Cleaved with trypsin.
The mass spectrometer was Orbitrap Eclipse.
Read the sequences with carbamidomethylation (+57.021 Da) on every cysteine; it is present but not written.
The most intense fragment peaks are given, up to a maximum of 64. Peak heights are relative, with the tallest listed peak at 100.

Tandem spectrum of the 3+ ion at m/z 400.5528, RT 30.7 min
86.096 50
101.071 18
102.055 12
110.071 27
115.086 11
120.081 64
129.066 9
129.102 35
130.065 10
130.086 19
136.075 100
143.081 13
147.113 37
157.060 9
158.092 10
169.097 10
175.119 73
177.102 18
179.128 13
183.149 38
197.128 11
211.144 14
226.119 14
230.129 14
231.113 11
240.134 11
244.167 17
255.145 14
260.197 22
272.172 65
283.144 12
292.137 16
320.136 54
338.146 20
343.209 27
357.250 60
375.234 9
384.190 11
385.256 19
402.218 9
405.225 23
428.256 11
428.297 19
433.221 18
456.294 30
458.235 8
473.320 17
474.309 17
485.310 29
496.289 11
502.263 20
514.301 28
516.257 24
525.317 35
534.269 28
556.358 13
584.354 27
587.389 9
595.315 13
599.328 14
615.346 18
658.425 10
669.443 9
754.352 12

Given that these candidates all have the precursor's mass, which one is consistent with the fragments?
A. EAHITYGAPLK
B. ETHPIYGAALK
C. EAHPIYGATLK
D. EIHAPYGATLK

Chosen: A (EAHITYGAPLK).

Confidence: 0.99
Annotated peaks:
- 147.11: y1+ +K
- 260.20: y2+ +L
- 357.25: y3+ +P
- 179.13: y3++
- 485.31: y5+ +GA
- 338.15: b3+ +EAH
- 226.12: b4++ +I
- 129.10: y1-H2O+
- 130.09: y1-NH3+
- 320.14: b3-H2O+
- 433.22: b4-H2O+
- 534.27: b5-H2O+
- 754.35: b7-H2O+
- 102.06: a1+
- 86.10: L/I immonium
- 110.07: H immonium
- 136.08: Y immonium